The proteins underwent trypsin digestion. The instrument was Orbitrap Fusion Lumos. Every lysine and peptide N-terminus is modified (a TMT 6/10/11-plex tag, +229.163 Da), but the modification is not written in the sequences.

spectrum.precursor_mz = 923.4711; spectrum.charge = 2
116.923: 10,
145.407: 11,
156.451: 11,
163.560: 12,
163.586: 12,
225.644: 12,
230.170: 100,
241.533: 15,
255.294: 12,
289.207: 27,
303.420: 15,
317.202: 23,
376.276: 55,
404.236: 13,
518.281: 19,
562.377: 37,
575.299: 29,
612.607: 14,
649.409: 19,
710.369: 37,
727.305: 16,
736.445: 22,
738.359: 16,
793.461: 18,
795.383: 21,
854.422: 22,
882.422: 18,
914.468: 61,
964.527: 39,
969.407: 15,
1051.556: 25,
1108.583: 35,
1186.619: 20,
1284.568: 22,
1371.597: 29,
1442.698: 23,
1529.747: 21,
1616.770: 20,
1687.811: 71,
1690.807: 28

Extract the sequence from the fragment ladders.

The precursor at m/z 923.4711, charge 2+, has a neutral mass of 1844.928 Da.

y series, reading in from the C-terminus, initial value water plus a proton (19.018):
y1 376.276: +357.258 = K(+229.16)
y3 562.377: +186.101 = a gap that could be S + V
y4 649.409: +87.032 = S
y5 736.445: +87.036 = S
y6 793.461: +57.016 = G
y(n) 964.527: +171.066 = a gap that could be G + N
y(n) 1051.556: +87.029 = S
y(n) 1108.583: +57.027 = G
y(n) 1442.698: +334.115 = an unread stretch
y(n) 1529.747: +87.049 = S
Subtracting the last y ion from MH+: 316.19 = S with the terminal +229.16

b ladder from the N-terminus, baseline proton = 1.007:
b1 317.202: +316.195 = S with the terminal +229.16
b2 404.236: +87.034 = S
b(n) 518.281: +114.045 = maybe N, or G + G
b(n) 575.299: +57.018 = G
b(n) 738.359: +163.060 = Y
b(n) 795.383: +57.024 = G
b(n) 882.422: +87.039 = S
b(n) 1284.568: +402.146 = an unread stretch
b(n) 1371.597: +87.029 = S
Step from the last b ion to MH+ less water: 456.33 = a gap that could be K(+229.16) + V

Across the two ladders, b 1371.597 to the complement of y 376.276: 99.07 = V

What the steps support is SS<gap 114.045>GYGS<gap 171.066>GSSSVK; they leave the rest open.

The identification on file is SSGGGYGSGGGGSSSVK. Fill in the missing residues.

114.045 Da is GG, whose residues add up to 114.043.
171.066 Da is GGG, whose residues add up to 171.064.
The whole peptide comes to 1844.927 Da, against 1844.928 measured.

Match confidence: confident, 99%
Fragment assignments:
y1	376.28
y3	562.38
y4	649.41
y5	736.45
y6	793.46
y9	964.53
y10	1051.56
y11	1108.58
y15	1442.70
y16	1529.75
b1	317.20
b2	404.24
b4	518.28
b5	575.30
b6	738.36
b7	795.38
b8	882.42
b14	1284.57
b15	1371.60
a1	289.21
a6	710.37
a8	854.42
parent-H2O++	914.47
whole tag	230.17